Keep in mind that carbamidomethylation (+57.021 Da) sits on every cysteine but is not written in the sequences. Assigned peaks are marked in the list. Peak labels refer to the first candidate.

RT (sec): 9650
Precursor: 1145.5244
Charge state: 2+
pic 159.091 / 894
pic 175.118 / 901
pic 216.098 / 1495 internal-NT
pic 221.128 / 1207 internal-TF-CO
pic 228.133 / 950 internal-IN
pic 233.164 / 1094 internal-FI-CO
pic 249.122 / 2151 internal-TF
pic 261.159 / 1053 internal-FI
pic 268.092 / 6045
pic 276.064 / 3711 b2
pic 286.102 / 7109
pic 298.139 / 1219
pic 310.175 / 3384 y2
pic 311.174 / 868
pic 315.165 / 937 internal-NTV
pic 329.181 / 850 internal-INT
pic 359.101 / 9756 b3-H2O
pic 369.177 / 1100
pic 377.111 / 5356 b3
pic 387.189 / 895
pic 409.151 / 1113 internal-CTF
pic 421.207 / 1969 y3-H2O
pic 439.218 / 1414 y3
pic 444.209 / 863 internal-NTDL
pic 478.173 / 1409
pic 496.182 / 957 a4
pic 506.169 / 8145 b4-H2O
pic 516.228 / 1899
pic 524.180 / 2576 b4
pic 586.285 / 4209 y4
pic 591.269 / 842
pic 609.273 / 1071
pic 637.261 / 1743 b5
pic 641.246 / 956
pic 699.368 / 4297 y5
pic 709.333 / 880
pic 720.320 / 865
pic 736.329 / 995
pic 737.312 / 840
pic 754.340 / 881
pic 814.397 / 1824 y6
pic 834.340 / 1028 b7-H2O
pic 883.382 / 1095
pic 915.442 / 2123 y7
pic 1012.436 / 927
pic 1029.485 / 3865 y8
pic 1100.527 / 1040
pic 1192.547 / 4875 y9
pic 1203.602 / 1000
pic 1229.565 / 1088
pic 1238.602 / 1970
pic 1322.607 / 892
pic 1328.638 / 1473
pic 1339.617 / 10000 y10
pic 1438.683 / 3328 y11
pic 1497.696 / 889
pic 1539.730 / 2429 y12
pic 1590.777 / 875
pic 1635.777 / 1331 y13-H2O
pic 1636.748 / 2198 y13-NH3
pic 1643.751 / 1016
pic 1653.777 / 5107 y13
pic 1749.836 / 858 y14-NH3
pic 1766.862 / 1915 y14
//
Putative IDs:
#1 N[Deamidated]CTFINTVFYNTDLFEYK, probability 99%
Modifications: deamidation on N1
Elemental formula: C106H148N22O33S
Theoretical neutral mass: 2289.0300 Da
Explained intensity: 70%
Bonds covered: 15 of 17
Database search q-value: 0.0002
Species: Mus musculus
Order not shown by the fragments: N1-C2, Y17-K18

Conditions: This sample is of Mus musculus origin. Recorded for this sample: genotype: wild type. Enzyme: trypsin. Data were collected with HCD fragmentation on Q Exactive Plus.